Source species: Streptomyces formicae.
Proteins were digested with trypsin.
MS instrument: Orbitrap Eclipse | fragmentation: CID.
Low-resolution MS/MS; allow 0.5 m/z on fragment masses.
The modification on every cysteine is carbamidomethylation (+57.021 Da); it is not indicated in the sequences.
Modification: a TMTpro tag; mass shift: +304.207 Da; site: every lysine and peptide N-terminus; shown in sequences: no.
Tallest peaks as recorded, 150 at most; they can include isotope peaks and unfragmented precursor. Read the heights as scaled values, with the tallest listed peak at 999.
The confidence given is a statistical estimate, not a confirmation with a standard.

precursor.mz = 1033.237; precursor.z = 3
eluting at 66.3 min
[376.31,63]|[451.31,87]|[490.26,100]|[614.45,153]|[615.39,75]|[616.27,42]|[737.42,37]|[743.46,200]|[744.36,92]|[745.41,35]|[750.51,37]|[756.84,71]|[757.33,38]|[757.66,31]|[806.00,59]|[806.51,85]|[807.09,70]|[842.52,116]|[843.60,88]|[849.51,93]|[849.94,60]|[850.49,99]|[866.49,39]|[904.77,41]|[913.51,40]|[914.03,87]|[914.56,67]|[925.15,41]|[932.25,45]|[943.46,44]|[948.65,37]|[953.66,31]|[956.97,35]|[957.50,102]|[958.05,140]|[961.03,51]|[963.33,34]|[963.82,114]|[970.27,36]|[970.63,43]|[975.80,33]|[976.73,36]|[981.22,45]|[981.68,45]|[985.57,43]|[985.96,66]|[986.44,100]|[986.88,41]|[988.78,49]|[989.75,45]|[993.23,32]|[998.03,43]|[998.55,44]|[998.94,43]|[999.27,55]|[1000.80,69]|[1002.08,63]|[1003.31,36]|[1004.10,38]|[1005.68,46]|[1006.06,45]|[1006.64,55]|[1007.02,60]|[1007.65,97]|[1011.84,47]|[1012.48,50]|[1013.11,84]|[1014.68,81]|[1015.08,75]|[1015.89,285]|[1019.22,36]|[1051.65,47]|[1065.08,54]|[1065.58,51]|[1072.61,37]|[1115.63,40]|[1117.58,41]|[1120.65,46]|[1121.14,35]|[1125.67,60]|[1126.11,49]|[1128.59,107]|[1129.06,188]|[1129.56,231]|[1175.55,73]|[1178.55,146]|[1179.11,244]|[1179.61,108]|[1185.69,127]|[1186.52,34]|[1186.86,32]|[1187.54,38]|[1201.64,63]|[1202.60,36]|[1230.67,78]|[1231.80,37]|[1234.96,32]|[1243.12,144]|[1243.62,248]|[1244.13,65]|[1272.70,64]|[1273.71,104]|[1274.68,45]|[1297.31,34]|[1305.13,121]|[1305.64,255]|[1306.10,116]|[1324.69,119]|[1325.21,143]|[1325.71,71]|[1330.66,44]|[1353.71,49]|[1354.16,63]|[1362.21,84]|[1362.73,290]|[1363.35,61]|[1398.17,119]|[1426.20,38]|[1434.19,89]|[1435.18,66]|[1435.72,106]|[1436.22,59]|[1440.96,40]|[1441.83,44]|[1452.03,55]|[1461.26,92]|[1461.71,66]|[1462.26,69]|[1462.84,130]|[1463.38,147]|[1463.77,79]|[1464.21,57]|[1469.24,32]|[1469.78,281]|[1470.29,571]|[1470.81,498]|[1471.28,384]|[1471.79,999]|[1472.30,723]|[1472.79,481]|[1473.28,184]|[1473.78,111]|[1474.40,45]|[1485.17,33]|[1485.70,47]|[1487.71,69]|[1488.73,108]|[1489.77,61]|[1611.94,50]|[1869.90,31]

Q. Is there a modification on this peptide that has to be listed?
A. No, nothing to report.

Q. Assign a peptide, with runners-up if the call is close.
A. ANPYVRPGAPLAVSQSGGTQVEYK
How sure: near certain
Other possibilities: none

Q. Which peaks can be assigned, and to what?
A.
mz,ion
1470.81,y11-NH3
1469.78,y11-H2O
743.46,y3
1129.06,b20++
614.45,y2
1178.55,b21++
1243.12,b22++
1185.69,y8
1305.13,y22++
1324.69,b23++
842.52,y4
1128.59,y7
957.50,b16++
490.26,b2
849.51,b5 or b14++
744.36,y3 M+1
451.31,y1
1362.21,y23++
1230.67,b9
615.39,y2 M+1
1487.71,y11
1272.70,y9
376.31,b1
1005.68,b6
1441.83,b11 M+1
998.55,y17++
970.63,y5
1440.96,b11
1231.80,b9 M+1
750.51,b4
1186.52,y8 M+1

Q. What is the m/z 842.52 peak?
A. The peak at m/z 842.52 is y4: the last 4 residues (VEYK), charge 1+.

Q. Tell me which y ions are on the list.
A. y1, y2, y3, y4, y5, y7, y8, y9, y11, y17, y22 and y23.

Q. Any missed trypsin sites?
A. No missed sites.

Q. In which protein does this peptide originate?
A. Neprosin PEP catalytic domain-containing protein (KY5_7519, A0A291QLY1), residues 268 to 291.